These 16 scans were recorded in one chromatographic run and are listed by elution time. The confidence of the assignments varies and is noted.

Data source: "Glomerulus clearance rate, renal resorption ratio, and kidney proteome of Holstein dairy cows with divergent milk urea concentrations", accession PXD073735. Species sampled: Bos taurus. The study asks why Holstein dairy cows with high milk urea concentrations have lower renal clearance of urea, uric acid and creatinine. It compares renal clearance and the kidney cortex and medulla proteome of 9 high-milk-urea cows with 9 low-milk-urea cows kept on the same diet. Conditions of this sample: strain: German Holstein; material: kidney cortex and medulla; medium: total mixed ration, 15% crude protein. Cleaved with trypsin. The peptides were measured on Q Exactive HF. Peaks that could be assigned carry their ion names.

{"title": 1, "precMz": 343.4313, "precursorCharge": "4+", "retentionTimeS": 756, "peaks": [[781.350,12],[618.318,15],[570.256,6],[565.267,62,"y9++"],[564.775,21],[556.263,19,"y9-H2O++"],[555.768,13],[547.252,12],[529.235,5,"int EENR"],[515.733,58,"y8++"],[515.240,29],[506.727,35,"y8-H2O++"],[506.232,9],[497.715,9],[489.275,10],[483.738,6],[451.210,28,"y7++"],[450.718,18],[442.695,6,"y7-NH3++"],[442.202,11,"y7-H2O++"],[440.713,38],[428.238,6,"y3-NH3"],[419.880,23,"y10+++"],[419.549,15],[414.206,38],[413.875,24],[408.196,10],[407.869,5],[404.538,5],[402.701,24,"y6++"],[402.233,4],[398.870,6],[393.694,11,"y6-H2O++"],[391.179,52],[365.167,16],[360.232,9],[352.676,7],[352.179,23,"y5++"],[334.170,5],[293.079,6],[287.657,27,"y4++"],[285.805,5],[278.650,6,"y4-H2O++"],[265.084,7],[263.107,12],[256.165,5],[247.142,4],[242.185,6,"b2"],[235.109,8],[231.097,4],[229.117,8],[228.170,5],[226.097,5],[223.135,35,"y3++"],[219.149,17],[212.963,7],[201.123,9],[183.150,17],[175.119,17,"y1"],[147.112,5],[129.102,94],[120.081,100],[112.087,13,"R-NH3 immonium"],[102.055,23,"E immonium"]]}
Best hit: IKVEN(-17.03)TEENRR
Probability correct: 0.75
Lower-ranked matches: something else, 0.25

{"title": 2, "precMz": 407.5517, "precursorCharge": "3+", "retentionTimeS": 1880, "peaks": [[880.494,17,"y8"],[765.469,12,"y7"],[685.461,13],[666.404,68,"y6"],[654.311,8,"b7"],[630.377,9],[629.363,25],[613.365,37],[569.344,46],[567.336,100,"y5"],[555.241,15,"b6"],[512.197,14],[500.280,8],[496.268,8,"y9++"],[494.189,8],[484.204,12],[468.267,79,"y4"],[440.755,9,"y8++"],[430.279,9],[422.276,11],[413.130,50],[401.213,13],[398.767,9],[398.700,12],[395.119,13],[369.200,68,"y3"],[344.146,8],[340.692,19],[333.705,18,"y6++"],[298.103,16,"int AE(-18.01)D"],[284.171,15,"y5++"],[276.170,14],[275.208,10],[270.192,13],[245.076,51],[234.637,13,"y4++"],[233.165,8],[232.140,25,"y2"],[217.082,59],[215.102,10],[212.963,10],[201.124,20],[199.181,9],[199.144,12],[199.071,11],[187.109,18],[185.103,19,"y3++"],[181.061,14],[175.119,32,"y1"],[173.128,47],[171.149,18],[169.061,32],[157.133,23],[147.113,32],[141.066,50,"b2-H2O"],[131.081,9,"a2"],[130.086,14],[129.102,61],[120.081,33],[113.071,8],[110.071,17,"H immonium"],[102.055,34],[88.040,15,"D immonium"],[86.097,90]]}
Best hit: ASAE(-18.01)DVVVVHGR
Probability correct: 0.55
Lower-ranked matches: AS(-18.01)AEDVVVVHGR, 0.35
The site of the modification is ambiguous.

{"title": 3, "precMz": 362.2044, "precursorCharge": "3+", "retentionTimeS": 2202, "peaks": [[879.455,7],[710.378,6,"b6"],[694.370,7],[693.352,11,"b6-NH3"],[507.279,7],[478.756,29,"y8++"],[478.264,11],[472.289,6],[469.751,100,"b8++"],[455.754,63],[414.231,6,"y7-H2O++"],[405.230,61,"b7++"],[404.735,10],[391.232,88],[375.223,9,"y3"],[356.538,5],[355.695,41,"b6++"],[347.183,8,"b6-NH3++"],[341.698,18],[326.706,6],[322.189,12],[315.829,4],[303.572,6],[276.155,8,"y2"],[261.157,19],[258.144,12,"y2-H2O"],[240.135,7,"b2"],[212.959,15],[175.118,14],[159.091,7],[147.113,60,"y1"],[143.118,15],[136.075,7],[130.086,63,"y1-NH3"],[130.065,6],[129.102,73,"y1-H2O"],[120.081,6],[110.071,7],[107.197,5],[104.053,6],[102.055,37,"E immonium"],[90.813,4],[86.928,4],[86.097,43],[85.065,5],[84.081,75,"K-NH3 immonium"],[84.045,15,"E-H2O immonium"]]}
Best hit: KE(-18.01)VKNEVEK
Probability correct: 0.55
Lower-ranked matches: KEVKNE(-18.01)VEK, 0.30
The site of the modification is ambiguous.

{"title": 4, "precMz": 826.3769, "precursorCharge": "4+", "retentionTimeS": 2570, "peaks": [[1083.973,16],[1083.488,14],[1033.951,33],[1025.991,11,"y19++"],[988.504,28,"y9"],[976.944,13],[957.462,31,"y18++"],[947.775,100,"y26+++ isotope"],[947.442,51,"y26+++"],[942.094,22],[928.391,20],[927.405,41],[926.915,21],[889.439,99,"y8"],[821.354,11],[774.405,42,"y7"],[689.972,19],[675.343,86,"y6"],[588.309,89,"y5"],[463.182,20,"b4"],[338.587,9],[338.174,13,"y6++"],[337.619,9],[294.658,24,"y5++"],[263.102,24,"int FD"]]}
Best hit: AEFDPGQDTYQHPPKDSSGQQ(+0.98)VDVSPTSQR
Probability correct: 0.40
Lower-ranked matches: AEFDPGQDTYQHPPKDSSGQ(+0.98)QVDVSPTSQR, 0.40; something else, 0.20
The site of the modification is ambiguous.

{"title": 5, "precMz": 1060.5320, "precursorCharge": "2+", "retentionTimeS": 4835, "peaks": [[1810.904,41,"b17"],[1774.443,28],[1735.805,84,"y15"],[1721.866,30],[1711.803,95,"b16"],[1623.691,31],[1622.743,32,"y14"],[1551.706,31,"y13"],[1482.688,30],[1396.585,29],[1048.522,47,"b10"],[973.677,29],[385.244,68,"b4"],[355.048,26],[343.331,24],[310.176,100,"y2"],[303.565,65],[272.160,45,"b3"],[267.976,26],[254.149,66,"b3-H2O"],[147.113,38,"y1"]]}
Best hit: ATVLLADINDFSTVNDVYK with a sodium ion in place of a proton (+21.982 Da) (unlocalised)
Probability correct: 0.40
Lower-ranked matches: something else, 0.60

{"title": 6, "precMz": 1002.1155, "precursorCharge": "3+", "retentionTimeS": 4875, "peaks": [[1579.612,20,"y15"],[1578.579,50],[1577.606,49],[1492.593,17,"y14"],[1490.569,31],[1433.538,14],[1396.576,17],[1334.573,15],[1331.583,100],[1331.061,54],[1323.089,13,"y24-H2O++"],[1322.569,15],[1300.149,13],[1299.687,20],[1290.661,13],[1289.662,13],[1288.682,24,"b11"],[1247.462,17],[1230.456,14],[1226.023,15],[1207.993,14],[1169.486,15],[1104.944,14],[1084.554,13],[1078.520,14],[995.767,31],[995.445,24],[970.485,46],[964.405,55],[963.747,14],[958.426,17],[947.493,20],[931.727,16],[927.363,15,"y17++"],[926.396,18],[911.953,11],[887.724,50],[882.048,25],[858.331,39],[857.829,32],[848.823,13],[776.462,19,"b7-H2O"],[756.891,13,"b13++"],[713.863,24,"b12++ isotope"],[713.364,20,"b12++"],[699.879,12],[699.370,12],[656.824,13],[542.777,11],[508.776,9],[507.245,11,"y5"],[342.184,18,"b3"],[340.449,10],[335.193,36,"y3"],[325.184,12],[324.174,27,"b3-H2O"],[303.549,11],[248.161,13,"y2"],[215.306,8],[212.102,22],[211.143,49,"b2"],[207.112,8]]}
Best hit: LPMPNLKDELHHSGWNTCSSCFGDSTK
Probability correct: 0.90
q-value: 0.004

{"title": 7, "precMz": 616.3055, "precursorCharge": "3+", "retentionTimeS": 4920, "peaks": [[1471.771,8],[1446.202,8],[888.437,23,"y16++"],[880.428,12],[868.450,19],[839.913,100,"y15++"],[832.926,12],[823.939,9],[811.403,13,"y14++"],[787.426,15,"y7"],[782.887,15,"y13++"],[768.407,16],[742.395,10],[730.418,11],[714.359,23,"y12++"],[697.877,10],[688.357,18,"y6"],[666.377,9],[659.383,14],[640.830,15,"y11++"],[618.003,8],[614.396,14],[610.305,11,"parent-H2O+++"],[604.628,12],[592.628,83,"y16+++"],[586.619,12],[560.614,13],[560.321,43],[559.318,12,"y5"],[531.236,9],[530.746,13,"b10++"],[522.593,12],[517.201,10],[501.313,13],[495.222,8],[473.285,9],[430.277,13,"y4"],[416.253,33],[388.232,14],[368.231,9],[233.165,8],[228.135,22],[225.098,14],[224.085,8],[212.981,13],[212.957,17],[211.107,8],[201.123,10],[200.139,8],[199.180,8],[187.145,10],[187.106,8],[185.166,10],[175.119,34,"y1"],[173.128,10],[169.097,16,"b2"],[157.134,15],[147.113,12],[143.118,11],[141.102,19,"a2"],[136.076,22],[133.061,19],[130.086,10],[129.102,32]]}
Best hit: APGGHFTLQEVEEALAR + a sodium ion in place of a proton (+21.982 Da) (site open)
Probability correct: 0.90

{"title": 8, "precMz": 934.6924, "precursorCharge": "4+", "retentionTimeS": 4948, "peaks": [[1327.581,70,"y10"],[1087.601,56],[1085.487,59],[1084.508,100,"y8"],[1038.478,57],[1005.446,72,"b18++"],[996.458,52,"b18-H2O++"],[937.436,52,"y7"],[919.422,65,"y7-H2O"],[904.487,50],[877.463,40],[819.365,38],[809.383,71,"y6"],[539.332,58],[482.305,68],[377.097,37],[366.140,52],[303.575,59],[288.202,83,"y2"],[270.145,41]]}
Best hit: SPDLQGSWQWSDHTPVSTIITANEFQQDYDIR at M+1
Probability correct: 0.60
Lower-ranked matches: something else, 0.40

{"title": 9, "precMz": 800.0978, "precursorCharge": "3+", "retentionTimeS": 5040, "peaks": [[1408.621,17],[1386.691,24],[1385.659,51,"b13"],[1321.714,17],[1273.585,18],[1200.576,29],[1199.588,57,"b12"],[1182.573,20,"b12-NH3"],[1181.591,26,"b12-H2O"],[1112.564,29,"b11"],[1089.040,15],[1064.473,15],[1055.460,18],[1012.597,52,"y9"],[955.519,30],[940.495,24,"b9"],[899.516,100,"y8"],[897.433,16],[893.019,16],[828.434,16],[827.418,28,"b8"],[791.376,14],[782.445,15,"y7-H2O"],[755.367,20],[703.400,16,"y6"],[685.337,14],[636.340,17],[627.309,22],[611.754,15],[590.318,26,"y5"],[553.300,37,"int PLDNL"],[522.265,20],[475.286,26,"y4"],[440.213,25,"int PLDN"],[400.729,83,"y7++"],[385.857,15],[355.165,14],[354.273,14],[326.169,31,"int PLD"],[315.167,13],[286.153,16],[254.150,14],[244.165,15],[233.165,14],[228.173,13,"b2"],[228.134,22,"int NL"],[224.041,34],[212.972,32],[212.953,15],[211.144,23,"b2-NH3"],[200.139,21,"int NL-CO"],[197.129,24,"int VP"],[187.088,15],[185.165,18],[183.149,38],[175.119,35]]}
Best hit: KVANLN(+0.98)GELGDSWIVPLDNLTK at M+1
Probability correct: 0.75
Lower-ranked matches: KVAN(+0.98)LNGELGDSWIVPLDNLTK at M+1, 0.15

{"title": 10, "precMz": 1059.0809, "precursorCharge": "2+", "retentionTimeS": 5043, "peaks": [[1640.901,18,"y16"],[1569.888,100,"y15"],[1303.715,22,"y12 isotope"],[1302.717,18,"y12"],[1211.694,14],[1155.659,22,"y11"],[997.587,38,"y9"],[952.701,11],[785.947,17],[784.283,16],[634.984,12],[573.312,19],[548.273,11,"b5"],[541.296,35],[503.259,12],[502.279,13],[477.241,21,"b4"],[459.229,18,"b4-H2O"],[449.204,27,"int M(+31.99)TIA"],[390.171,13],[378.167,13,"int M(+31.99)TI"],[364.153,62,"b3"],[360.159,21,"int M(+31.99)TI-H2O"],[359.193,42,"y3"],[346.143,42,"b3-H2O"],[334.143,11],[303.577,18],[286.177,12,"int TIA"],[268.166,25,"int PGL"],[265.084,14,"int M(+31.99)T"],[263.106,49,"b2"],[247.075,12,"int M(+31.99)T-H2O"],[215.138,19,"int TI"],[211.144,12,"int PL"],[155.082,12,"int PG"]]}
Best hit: VM(+31.99)TIAPGLFGTPLLTTLPDK
Probability correct: 0.40
Lower-ranked matches: something else, 0.60

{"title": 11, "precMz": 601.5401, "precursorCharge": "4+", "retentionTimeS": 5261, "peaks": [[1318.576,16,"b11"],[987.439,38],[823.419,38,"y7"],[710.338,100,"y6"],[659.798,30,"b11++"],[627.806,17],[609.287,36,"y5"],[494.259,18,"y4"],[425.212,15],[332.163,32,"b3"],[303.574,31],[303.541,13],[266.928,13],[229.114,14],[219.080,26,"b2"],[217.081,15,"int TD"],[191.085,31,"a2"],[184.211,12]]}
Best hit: M(+15.99)AISDELHYLEVYLTDEFAK
Probability correct: 0.90
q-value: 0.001 | Termini: one end was not made by the enzyme

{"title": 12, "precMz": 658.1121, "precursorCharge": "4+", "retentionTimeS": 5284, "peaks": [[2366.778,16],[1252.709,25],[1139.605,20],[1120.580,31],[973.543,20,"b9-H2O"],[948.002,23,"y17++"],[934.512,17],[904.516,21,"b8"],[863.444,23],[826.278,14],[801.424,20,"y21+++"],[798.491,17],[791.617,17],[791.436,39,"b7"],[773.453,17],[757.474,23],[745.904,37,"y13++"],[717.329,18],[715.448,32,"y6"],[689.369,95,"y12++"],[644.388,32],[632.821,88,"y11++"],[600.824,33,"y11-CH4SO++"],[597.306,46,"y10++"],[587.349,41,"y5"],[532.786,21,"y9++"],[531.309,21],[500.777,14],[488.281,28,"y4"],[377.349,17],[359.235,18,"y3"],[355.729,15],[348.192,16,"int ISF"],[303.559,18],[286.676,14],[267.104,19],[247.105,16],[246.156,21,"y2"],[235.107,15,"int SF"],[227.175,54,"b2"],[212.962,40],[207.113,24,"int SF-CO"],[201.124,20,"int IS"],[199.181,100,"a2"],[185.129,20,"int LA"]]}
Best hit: LLIEHQGISFLLAEM(+15.99)AMKVELAR at M+1
Probability correct: 0.70
Lower-ranked matches: LLIEHQGISFLLAEMAM(+15.99)KVELAR at M+1, 0.25
The site of the modification is ambiguous.

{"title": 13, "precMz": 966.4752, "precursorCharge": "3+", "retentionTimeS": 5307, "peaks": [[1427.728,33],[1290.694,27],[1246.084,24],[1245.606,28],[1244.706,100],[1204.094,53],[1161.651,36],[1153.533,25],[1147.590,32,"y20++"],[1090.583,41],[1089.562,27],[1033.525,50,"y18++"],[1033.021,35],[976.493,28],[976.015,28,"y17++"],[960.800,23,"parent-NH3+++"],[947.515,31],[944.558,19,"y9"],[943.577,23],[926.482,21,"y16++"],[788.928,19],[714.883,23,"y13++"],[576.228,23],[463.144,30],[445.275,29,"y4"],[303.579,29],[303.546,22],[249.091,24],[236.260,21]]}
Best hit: AGLTM(+15.99)NDIDVFEFHEAFSGQ(+0.98)ILANLK
Probability correct: 0.70
Lower-ranked matches: AGLTM(+15.99)NDIDVFEFHEAFSGQILAN(+0.98)LK, 0.10; something else, 0.20
The site of the modification is ambiguous.

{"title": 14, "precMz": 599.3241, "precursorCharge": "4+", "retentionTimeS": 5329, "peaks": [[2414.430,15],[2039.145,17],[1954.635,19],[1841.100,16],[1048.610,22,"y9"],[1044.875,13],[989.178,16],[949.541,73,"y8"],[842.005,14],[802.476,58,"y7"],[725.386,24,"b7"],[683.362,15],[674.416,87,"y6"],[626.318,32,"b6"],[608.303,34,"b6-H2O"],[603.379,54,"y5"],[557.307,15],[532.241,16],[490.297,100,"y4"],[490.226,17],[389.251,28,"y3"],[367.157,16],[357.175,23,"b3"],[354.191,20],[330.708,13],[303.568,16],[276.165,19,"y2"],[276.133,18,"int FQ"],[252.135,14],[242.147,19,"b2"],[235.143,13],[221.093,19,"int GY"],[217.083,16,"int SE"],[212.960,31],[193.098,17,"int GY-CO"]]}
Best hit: LQDPATVASELGYVFQAITLTR at M+1
Probability correct: 0.99
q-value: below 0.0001

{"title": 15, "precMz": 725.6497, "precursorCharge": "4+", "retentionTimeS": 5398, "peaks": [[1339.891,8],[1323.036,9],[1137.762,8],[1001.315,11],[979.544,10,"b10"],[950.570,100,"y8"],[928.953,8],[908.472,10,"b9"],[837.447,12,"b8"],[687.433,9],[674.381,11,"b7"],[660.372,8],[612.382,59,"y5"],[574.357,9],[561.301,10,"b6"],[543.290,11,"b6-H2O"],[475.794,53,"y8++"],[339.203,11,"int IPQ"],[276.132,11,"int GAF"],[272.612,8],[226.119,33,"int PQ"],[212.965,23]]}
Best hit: TGAFALLYAAVQEVEAGSGIPQLPQLVR at M+1
Probability correct: 0.90
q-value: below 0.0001

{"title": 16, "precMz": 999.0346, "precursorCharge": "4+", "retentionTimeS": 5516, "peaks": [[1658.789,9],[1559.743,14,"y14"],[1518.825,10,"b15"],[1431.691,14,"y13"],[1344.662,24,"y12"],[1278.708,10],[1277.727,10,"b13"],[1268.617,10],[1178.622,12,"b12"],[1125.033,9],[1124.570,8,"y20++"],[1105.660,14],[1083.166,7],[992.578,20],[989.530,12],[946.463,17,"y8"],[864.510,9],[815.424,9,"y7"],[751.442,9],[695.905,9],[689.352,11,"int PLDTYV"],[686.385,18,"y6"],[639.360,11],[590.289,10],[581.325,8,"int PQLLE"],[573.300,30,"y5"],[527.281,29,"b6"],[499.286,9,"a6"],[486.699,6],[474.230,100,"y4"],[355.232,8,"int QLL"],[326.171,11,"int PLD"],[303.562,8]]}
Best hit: ADGLGIPQLLEAVLQLLPLDTYVQSPAMVMELVPSDR at M+1
Probability correct: 0.90
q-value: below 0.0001